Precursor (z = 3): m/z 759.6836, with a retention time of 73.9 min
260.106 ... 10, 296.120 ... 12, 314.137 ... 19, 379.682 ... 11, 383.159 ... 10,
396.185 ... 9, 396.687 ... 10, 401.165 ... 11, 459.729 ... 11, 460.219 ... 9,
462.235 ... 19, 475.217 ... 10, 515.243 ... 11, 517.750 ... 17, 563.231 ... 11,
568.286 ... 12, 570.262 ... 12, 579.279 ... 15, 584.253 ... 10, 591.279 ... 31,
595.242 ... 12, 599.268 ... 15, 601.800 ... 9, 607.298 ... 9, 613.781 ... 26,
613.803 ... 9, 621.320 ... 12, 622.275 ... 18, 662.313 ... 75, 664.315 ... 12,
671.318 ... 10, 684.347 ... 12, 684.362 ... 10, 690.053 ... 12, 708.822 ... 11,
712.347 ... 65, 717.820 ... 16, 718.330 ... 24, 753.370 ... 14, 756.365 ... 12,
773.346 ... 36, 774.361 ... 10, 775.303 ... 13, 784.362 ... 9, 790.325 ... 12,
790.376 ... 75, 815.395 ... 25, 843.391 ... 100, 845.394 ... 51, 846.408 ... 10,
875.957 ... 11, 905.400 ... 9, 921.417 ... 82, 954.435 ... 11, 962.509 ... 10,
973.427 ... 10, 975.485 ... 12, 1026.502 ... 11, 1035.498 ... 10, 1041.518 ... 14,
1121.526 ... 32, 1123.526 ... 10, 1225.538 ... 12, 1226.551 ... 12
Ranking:
1. KYFC[+57.0215]LMPSESLMQAEWEK (confidence 0.99)
Mods: carbamidomethylation on C4
Theoretical neutral mass: 2276.0316 Da
Error: -1.1 ppm
Precursor neutral mass: 2276.029 Da
Specificity: one end was not made by the enzyme
Identified fragments:
| m/z | ion |
|---|---|
| 260.11 | MQ internal |
| 401.17 | PSES internal |
| 460.22 | SLMQ internal |
| 462.24 | y3 |
| 517.75 | y8++ |
| 584.25 | YFC[+57.0215]L internal |
| 591.28 | y4 |
| 599.27 | b4 |
| 622.28 | b10++ |
| 662.31 | y5 |
| 708.82 | y12-H2O++ |
| 712.35 | b5 |
| 717.82 | y12++ |
| 773.35 | y6-NH3 |
| 774.36 | y13-H2O++ |
| 790.38 | y6 |
| 815.40 | a6 |
| 843.39 | b6 |
| 921.42 | y7 |
| 1121.53 | y9 |
| 1225.54 | b10-H2O |
| 1226.55 | b10-H2O 13C |

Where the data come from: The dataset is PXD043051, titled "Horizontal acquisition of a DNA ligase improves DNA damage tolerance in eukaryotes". The analysed material came from Adineta vaga. Digestion enzyme: trypsin. Data were collected on timsTOF Pro.